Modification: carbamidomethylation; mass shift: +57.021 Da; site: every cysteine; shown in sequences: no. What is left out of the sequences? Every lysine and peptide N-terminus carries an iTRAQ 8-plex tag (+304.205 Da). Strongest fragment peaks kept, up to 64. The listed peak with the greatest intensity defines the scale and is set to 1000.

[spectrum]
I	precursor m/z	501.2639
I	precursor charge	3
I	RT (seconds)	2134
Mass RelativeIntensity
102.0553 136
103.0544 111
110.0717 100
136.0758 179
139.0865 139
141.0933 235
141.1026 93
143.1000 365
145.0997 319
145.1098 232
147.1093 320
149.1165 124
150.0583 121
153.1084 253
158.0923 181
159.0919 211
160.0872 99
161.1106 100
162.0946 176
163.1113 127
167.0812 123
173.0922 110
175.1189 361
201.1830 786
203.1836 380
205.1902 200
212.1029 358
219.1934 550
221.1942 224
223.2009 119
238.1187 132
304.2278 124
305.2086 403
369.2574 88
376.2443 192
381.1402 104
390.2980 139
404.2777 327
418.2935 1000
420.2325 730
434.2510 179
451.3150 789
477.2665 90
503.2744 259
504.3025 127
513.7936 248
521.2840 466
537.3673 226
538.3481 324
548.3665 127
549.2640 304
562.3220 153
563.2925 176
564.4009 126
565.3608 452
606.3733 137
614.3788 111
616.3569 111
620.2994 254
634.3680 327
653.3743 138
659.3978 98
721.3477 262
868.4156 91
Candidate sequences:
#1 DTLFTAESGTR (confidence 99%)
Chemical formula: C57[13C]7H104N17[15N]O23
Bond coverage: 6 of 10
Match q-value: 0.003
From protein: Collagen alpha-1(XIV) chain (COL14A1, Q05707)
Observed mass: 1500.770 Da
Annotation:
| m/z | ion |
|---|---|
| 102.0553 | imm. E |
| 158.0923 | y1-17 |
| 175.1189 | y1 |
| 503.2744 | b2-18 |
| 521.2840 | b2 |
| 549.2640 | y5 |
| 606.3733 | a3 |
| 616.3569 | b3-18 |
| 620.2994 | y6 |
| 634.3680 | b3 |
| 721.3477 | y7 |
| 868.4156 | y8 |

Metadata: This sample is of Homo sapiens origin. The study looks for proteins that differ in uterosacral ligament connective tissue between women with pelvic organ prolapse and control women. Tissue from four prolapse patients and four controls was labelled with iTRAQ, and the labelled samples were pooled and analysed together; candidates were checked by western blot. The protease here was trypsin. Instrument = Q Exactive.